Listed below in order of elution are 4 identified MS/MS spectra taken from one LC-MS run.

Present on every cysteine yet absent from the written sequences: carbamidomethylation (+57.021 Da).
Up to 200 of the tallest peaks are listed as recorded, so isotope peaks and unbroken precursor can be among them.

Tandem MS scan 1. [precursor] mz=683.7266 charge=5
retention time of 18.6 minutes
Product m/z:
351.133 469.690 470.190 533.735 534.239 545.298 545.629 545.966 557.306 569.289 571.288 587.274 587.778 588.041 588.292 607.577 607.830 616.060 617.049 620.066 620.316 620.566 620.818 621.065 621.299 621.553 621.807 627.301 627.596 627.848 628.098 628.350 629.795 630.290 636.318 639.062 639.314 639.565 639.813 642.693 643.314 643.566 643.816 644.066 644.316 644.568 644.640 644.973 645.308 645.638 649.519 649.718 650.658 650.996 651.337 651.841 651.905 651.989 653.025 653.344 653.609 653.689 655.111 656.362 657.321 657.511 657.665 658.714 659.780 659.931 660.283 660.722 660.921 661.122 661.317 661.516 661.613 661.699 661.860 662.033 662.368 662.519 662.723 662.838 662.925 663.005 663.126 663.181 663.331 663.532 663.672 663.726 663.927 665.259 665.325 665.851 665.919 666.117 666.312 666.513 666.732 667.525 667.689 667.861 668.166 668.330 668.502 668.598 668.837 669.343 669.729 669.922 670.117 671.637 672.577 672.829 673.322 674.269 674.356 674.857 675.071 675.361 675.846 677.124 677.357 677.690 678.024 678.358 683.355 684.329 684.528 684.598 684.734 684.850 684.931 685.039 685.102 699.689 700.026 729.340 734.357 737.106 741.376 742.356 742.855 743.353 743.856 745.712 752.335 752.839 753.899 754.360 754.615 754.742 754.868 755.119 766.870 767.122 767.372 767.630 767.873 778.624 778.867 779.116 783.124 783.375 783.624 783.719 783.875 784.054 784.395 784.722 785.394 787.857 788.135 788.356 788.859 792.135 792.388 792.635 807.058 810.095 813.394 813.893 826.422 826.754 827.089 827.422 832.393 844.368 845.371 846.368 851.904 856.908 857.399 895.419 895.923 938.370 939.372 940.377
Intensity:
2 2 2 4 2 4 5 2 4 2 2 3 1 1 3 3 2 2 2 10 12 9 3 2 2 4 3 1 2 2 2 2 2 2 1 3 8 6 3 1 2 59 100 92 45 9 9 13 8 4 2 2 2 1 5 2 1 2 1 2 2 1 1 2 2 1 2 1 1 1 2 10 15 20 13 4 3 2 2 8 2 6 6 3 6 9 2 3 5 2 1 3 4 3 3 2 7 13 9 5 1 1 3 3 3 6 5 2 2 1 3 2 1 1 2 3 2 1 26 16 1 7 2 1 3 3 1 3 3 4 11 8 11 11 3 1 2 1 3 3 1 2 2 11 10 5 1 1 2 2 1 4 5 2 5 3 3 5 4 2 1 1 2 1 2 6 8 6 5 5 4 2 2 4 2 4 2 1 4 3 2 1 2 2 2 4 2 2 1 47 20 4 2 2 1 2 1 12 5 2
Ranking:
1) DGLDAKEDARLSPDAASKAGKHDKPSKCDTCA, 90%
Mods: only the fixed ones
Formula: C138H228N44O53S2
Share of listed intensity explained: 24%
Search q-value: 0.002
Measured neutral mass: 3413.597 Da
Order taken from the database: G2-E7, A9-S12, P13-D14, G20-K21, H22-D23, P25-D29, T30-A32
Peak labels:
* 351.133 = y3
* 469.690 = y8^2
* 470.190 = y8^2 isotope
* 533.735 = y9^2
* 534.239 = y9^2 isotope
* 636.318 = b12^2
* 644.640 = y18^3
* 644.973 = y18^3 isotope
* 645.308 = y18^3 2nd isotope
* 645.638 = y18^3 3rd isotope
* 659.780 = y11^2
* 660.722 = y31^5
* 660.921 = y31^5 isotope
* 661.122 = y31^5 2nd isotope
* 661.317 = y31^5 3rd isotope
* 699.689 = b21^3
* 700.026 = b21^3 isotope
* 729.340 = b7
* 742.356 = b14^2
* 742.855 = b14^2 isotope
* 743.353 = b14^2 2nd isotope
* 743.856 = b14^2 3rd isotope
* 752.335 = y13^2
* 752.839 = y13^2 isotope
* 787.857 = y14^2
* 788.356 = y14^2 isotope
* 788.859 = y14^2 2nd isotope
* 813.394 = b16^2
* 813.893 = b16^2 isotope
* 826.422 = b24^3
* 826.754 = b24^3 isotope
* 827.089 = b24^3 2nd isotope
* 827.422 = b24^3 3rd isotope
* 844.368 = b8
* 845.371 = b8 isotope
* 846.368 = b8 2nd isotope
* 851.904 = y15^2
* 856.908 = b17^2
* 895.419 = y16^2
* 895.923 = y16^2 isotope
* 938.370 = y8
* 939.372 = y8 isotope
* 940.377 = y8 2nd isotope

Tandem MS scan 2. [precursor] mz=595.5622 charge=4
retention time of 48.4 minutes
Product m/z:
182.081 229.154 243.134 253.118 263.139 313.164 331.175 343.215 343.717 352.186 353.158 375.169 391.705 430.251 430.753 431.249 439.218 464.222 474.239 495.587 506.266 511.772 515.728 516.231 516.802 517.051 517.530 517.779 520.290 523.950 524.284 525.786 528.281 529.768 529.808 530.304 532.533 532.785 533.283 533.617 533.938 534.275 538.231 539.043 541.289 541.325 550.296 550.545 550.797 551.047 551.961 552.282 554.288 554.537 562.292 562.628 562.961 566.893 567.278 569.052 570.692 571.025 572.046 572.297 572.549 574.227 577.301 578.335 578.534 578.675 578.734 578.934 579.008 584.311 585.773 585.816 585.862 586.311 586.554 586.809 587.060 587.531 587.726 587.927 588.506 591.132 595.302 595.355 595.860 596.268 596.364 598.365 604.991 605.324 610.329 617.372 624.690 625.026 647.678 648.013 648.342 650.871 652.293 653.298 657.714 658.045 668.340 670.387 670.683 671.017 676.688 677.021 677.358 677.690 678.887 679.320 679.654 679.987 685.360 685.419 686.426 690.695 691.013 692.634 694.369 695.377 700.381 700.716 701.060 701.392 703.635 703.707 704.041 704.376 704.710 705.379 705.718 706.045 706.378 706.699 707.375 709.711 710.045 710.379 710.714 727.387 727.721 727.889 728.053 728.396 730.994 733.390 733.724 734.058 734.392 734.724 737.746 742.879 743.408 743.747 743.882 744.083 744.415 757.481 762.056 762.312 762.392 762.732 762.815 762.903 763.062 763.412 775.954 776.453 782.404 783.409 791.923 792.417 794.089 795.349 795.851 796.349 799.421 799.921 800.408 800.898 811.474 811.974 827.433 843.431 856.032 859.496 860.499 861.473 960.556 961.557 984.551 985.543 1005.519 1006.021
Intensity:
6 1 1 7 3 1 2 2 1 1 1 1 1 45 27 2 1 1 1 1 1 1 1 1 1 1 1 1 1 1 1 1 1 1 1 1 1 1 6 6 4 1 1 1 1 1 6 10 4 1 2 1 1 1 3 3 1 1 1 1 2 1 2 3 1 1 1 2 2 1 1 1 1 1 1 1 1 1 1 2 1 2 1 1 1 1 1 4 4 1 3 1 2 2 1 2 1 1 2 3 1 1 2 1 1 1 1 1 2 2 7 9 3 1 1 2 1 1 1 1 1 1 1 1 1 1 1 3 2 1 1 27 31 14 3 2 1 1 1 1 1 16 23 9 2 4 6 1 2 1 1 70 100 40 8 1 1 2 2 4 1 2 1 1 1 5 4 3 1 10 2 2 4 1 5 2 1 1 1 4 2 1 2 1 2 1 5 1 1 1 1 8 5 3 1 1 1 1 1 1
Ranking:
1) RDTGKHAVIIYDDLSKQSVAY, 90%
Mods: none
Formula: C105H167N29O34
Share of listed intensity explained: 47%
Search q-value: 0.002
Measured neutral mass: 2378.220 Da
Order taken from the database: R1-D12
Peak labels:
* 182.081 = y1
* 253.118 = y2
* 352.186 = y3
* 391.705 = y7^2
* 439.218 = y4
* 495.587 = b13^3
* 533.283 = b14^3
* 533.617 = b14^3 isotope
* 562.292 = b15^3
* 562.628 = b15^3 isotope
* 562.961 = b15^3 2nd isotope
* 567.278 = y5
* 604.991 = b16^3
* 605.324 = b16^3 isotope
* 647.678 = b17^3
* 648.013 = b17^3 isotope
* 648.342 = b17^3 2nd isotope
* 676.688 = b18^3
* 677.021 = b18^3 isotope
* 677.358 = b18^3 2nd isotope
* 677.690 = b18^3 3rd isotope
* 685.360 = b12^2
* 695.377 = y6
* 709.711 = b19^3
* 710.045 = b19^3 isotope
* 710.379 = b19^3 2nd isotope
* 710.714 = b19^3 3rd isotope
* 733.390 = b20^3
* 733.724 = b20^3 isotope
* 734.058 = b20^3 2nd isotope
* 734.392 = b20^3 3rd isotope
* 742.879 = b13^2
* 782.404 = y7
* 783.409 = y7 isotope
* 799.421 = b14^2
* 799.921 = b14^2 isotope
* 1005.519 = b18-H2O^2
* 1006.021 = b18-H2O^2 isotope

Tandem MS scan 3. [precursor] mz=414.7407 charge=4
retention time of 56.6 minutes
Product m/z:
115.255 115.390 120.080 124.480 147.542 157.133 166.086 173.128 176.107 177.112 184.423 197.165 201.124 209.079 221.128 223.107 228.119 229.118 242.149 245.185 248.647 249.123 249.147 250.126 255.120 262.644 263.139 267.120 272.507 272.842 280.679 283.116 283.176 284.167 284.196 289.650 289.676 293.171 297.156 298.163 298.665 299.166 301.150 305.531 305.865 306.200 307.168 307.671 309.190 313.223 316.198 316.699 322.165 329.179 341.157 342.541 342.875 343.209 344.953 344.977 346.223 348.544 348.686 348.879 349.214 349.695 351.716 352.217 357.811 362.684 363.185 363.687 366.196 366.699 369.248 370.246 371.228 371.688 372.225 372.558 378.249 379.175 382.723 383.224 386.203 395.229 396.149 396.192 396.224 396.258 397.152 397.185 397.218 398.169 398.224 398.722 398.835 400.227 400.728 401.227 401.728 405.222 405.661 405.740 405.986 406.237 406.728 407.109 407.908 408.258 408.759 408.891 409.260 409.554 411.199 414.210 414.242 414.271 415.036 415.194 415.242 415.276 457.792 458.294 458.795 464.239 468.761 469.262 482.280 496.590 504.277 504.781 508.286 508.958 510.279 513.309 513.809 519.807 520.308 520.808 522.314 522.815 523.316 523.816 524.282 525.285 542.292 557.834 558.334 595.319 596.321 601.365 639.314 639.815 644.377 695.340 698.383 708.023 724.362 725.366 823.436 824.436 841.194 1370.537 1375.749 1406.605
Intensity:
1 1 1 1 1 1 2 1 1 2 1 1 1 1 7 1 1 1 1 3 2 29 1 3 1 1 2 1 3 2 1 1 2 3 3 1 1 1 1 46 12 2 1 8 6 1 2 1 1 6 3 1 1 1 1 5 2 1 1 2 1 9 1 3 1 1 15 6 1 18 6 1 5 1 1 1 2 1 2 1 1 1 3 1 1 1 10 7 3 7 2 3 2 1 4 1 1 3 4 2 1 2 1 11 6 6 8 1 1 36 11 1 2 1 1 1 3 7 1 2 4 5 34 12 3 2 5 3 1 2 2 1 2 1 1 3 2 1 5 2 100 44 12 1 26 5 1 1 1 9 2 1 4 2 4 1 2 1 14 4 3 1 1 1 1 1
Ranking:
1) EGKNLAEVIAAGRSKL, 99%
Mods: none
Formula: C71H126N22O23
Share of listed intensity explained: 66%
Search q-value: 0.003
Measured neutral mass: 1654.934 Da
Order taken from the database: E1-L5, G12-K15
Peak labels:
* 201.124 = EV-CO internal
* 229.118 = EV internal
* 262.644 = b5-H2O^2
* 263.139 = b5-NH3^2
* 272.507 = y8^3
* 272.842 = y8^3 isotope
* 280.679 = y5^2
* 284.196 = VIA internal
* 297.156 = b3-H2O
* 298.163 = b6-H2O^2
* 298.665 = b6-H2O^2 isotope
* 299.166 = b6-H2O^2 2nd isotope
* 305.531 = y9^3
* 305.865 = y9^3 isotope
* 306.200 = y9^3 2nd isotope
* 307.168 = b6^2
* 307.671 = b6^2 isotope
* 316.198 = y6^2
* 316.699 = y6^2 isotope
* 348.544 = y10^3
* 348.879 = y10^3 isotope
* 349.214 = y10^3 2nd isotope
* 351.716 = y7^2
* 352.217 = y7^2 isotope
* 362.684 = b7-H2O^2
* 363.185 = b7-H2O^2 isotope
* 363.687 = b7-H2O^2 2nd isotope
* 371.688 = b7^2
* 372.225 = y11^3
* 372.558 = y11^3 isotope
* 408.258 = y8^2
* 408.759 = y8^2 isotope
* 409.260 = y8^2 2nd isotope
* 411.199 = b4-H2O
* 457.792 = y9^2
* 458.294 = y9^2 isotope
* 458.795 = y9^2 2nd isotope
* 468.761 = b9-H2O^2
* 469.262 = b9-H2O^2 isotope
* 504.277 = b10-H2O^2
* 504.781 = b10-H2O^2 isotope
* 508.958 = b15^3
* 513.309 = y10-H2O^2
* 513.809 = y10-H2O^2 isotope
* 522.314 = y10^2
* 522.815 = y10^2 isotope
* 523.316 = y10^2 2nd isotope
* 523.816 = y10^2 3rd isotope
* 524.282 = b5-H2O
* 525.285 = b5-H2O isotope
* 542.292 = b5
* 557.834 = y11^2
* 558.334 = y11^2 isotope
* 595.319 = b6-H2O
* 596.321 = b6-H2O isotope
* 724.362 = b7-H2O
* 725.366 = b7-H2O isotope
* 823.436 = b8-H2O
* 824.436 = b8-H2O isotope

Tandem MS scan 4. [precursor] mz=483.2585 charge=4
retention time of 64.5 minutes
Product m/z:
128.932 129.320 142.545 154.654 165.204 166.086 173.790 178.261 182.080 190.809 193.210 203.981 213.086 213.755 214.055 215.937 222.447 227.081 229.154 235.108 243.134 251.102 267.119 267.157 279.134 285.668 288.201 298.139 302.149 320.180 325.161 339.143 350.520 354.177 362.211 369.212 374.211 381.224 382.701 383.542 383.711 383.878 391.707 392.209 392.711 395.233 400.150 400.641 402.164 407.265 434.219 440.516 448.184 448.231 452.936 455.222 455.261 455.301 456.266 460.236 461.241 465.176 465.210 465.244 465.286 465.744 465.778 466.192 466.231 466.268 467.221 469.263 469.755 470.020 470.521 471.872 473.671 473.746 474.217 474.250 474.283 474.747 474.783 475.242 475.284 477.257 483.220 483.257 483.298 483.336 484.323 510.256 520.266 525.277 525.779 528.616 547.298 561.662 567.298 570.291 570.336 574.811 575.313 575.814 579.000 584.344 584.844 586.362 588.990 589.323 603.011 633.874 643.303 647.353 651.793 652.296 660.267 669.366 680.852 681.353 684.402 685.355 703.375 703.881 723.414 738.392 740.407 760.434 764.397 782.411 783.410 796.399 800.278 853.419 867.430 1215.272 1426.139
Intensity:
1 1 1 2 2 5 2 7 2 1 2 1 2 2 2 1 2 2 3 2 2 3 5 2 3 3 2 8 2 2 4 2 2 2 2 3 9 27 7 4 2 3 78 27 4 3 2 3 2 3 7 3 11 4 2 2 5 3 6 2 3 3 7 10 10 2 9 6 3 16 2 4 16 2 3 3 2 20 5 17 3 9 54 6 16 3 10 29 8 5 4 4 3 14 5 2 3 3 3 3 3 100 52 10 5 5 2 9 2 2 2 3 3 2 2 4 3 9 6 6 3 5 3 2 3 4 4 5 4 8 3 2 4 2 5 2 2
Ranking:
1) GRPVDPVRDGVPDYLKF, 99%
Mods: none
Formula: C88H136N24O25
Share of listed intensity explained: 44%
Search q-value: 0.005
Measured neutral mass: 1929.005 Da
Order taken from the database: G1-D5, P6-D9, L15-K16
Peak labels:
* 166.086 = y1
* 285.668 = y4^2
* 350.520 = b10^3
* 382.701 = y6-H2O^2
* 383.542 = b11^3
* 383.878 = b11^3 isotope
* 391.707 = y6^2
* 392.209 = y6^2 isotope
* 392.711 = y6^2 2nd isotope
* 407.265 = y3
* 461.241 = y8-NH3^2
* 469.263 = y12^3
* 469.755 = y8^2
* 483.257 = precursor^4
* 525.277 = b5
* 570.336 = y4
* 574.811 = b11^2
* 575.313 = b11^2 isotope
* 575.814 = b11^2 2nd isotope
* 588.990 = b16^3
* 589.323 = b16^3 isotope
* 680.852 = b13^2
* 681.353 = b13^2 isotope
* 685.355 = y5
* 703.375 = y12^2
* 703.881 = y12^2 isotope
* 764.397 = y6-H2O
* 782.411 = y6
* 783.410 = y6 isotope

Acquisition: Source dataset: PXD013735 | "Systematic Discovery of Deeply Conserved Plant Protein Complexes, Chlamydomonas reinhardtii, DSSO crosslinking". Sample source (organism): Chlamydomonas reinhardtii. Digest: chymotrypsin. Fragmentation: CID; instrument: Orbitrap Fusion Lumos.